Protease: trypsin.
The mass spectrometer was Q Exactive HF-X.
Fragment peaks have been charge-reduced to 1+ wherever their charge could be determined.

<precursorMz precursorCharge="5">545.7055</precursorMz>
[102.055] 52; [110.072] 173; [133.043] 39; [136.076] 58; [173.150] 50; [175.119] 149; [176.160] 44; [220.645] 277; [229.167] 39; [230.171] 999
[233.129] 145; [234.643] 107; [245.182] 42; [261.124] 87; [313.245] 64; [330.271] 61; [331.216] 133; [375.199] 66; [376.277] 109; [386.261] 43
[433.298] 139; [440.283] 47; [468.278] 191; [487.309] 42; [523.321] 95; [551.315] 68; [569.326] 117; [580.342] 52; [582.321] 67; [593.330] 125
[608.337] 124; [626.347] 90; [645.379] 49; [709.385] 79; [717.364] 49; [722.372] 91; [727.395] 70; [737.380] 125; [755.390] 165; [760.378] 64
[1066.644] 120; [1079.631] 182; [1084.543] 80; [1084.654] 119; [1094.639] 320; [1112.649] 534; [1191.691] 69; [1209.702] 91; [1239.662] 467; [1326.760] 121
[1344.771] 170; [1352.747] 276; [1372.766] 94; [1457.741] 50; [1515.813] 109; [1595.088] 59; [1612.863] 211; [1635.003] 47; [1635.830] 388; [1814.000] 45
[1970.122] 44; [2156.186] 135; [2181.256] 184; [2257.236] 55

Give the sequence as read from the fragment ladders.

Neutral mass 2723.491 Da (precursor m/z 545.7055, 5+).

y ladder, read from the C-terminal end, beginning with water plus a proton (19.018):
y1 376.277: +357.259 = K(+229.16)
y2 433.298: +57.021 = G
y3 593.330: +160.032 = C(+57.02)
y4 722.372: +129.042 = E
y5 1079.631: +357.259 = K(+229.16)
y6 1239.662: +160.031 = C(+57.02)
y7 1352.747: +113.085 = L/I
y8 1515.813: +163.066 = Y
y9 1612.863: +97.050 = P
y10 1970.122: +357.259 = K(+229.16)
y? 2156.186: +186.064 = possibly W, or A + D, or E + G (order not shown)
y? 2257.236: +101.050 = T
From the last y ion to the whole peptide (MH+): 467.26 = possibly H + T, after taking off the terminal +229.16 (order not shown)

b ladder as read from the N-terminus, with a proton (1.007) as the base:
b1 331.216: +330.209 = T with the terminal +229.16
b2 468.278: +137.062 = H
b3 569.326: +101.048 = T
b4 626.347: +57.021 = G
b5 755.390: +129.043 = E
b6 1112.649: +357.259 = K(+229.16)
b7 1209.702: +97.053 = P
b8 1372.766: +163.064 = Y

Match: [+229.1629]-THTGEK[+229.1629]PYIC[+57.0215]K[+229.1629]EC[+57.0215]GK[+229.1629], calculated mass 2723.491 Da. Caveat: nothing in these steps tells L from I.

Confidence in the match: 98%
Annotation: 102.055 = E immonium, 110.072 = H immonium, 133.043 = C(cam) immonium, 136.076 = Y immonium, 230.171 = intact tag, 233.129 = int(PY-CO), 234.643 = b2^2, 261.124 = int(PY), 331.216 = b1, 376.277 = y1, 433.298 = y2, 440.283 = a2, 468.278 = b2, 487.309 = int(EK[+229.1629]), 551.315 = b3-H2O, 569.326 = b3, 593.330 = y3, 608.337 = b4-H2O, 626.347 = b4, 645.379 = int(TGEK[+229.1629]), 722.372 = y4, 727.395 = a5, 737.380 = b5-H2O, 755.390 = b5, 1079.631 = y5, 1084.654 = a6, 1094.639 = b6-H2O, 1112.649 = b6, 1191.691 = b7-H2O, 1209.702 = b7, 1239.662 = y6, 1344.771 = a8, 1352.747 = y7, 1372.766 = b8, 1515.813 = y8, 1612.863 = y9, 1970.122 = y10, 2156.186 = y12, 2257.236 = y13